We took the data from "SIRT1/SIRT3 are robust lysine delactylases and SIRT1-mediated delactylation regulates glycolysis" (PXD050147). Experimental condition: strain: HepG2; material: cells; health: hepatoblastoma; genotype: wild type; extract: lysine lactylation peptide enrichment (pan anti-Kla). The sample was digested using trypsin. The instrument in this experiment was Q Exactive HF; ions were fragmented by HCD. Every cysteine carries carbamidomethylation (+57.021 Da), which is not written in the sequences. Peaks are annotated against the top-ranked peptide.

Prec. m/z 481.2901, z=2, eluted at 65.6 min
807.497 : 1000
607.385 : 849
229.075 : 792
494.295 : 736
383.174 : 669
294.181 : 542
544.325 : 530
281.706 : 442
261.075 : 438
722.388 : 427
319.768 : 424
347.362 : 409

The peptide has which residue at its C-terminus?
Lysine, written K.

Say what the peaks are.
y2 = 294.18, y3 = 494.30, y4 = 607.39, y6 = 807.50

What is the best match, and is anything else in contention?
GPSLIK[Lactyl]FK (highly likely, 90%)

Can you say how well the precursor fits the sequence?
A theoretical m/z of 481.2895 puts the error at +1.3 ppm.

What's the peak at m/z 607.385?
The ion y4 gives the peak at m/z 607.385; it corresponds to the last 4 residues (IKFK), charge 1+.

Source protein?
Zinc fingers and homeoboxes protein 1 (ZHX1, Q9UKY1), residues 772 to 779.